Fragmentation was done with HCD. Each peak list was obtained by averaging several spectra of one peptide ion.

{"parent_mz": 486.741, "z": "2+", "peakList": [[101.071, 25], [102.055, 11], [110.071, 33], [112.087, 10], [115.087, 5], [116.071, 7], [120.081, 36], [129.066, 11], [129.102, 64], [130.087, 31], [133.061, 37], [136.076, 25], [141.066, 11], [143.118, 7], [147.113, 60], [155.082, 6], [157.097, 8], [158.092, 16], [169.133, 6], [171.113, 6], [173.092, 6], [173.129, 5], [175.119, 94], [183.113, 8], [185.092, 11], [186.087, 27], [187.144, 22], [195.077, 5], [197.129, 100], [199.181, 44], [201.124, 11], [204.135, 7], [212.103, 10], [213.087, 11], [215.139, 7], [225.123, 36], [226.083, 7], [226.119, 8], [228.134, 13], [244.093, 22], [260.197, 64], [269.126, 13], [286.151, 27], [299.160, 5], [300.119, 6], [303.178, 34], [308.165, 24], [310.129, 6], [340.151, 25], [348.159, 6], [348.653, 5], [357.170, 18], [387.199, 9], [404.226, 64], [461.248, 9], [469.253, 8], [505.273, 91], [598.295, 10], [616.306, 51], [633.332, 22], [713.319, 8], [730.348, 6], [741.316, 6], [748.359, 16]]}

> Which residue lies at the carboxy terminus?
Residue: arginine (R).

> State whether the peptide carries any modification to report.
Yes. Modification list: cyclisation to pyroglutamate on Q1.

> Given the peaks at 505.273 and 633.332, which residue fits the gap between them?
For a gap of 128.059, the match is glutamine (Q), with residue mass 128.059.

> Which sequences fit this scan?
1) Q[Gln->pyro-Glu]LDQTTQR (prob. 99%)

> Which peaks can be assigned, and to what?
101.071 imm Q, 112.087 imm R-NH3, 158.092 y1-NH3, 175.119 y1, 197.129 a2, 225.123 b2, 244.093 int(DQ), 286.151 y2-NH3, 303.178 y2, 308.165 y5-H2O++, 340.151 b3, 387.199 y3-NH3, 404.226 y3, 505.273 y4, 616.306 y5-NH3, 633.332 y5, 730.348 y6-H2O, 748.359 y6